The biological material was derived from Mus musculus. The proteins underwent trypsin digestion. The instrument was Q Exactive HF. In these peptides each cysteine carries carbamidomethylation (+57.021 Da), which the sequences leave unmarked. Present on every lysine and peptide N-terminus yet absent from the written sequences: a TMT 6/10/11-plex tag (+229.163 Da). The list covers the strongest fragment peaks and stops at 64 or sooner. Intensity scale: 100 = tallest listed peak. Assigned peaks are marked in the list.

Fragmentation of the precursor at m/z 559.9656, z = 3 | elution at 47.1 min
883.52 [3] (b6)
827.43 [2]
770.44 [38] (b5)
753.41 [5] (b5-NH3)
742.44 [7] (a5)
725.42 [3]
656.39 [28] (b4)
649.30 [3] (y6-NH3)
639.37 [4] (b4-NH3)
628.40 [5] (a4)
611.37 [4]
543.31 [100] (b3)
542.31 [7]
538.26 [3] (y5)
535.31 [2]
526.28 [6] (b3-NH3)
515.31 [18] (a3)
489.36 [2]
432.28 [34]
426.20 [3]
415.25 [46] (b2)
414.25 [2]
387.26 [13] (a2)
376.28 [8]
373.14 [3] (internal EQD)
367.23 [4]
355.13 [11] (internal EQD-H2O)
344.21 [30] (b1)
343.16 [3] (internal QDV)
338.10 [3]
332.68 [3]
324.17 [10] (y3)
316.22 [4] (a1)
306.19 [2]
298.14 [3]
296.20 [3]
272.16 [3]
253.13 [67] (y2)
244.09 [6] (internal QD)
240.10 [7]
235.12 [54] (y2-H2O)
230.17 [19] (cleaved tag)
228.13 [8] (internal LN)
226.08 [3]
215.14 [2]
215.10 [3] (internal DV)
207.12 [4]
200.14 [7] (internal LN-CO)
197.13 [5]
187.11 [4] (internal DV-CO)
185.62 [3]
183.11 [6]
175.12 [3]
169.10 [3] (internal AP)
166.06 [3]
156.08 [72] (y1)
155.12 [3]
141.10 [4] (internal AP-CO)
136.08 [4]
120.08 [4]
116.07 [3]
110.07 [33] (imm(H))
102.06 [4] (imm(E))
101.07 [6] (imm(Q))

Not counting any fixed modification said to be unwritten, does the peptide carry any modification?
No, none to report.

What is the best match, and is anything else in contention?
NAQLNIEQDVAPH [0.99]